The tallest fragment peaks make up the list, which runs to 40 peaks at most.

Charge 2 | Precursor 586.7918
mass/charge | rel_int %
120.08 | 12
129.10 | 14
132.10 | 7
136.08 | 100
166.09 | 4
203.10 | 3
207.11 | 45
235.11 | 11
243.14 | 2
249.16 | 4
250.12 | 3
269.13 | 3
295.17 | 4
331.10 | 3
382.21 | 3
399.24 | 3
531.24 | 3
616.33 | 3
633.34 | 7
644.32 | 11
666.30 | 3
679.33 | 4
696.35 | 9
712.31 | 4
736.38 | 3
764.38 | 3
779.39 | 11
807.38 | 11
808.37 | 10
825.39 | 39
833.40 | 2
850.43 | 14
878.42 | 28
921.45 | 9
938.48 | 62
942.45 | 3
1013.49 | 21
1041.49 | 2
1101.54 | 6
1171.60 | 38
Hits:
#1 AYIERMNYI, 0.99
Calculated monoisotopic mass: 1171.5696 Da; Backbone bonds with an ion: 8 of 8; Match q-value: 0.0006; Precursor neutral mass: 1171.569 Da; Residues whose order the peaks leave open: none
Labelled peaks:
- 136.08: immonium Y
- 938.48: y7
- 207.11: a2
- 825.39: y6
- 878.42: b7
- 1013.49: a8
- 850.43: a7
- 235.11: b2
- 807.38: y6-H2O
- 808.37: y6-NH3
- 696.35: y5
- 921.45: y7-NH3
- 633.34: b5
- 132.10: y1
- 1101.54: y8
- 295.17: y2
- 679.33: y5-NH3
- 764.38: b6
- 736.38: a6
- 531.24: int ERMN
- 399.24: int IER
- 1041.49: b8
- 243.14: int IE

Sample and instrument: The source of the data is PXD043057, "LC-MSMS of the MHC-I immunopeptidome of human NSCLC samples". Biological source: Homo sapiens. Sample conditions: material: lung tumor tissue; clinical group: non-small cell lung carcinoma; extract: MHC class I immunoprecipitation (W6/32), eluted peptides. The peptides went into the measurement without being digested by a protease. The spectra were recorded on orbitrap.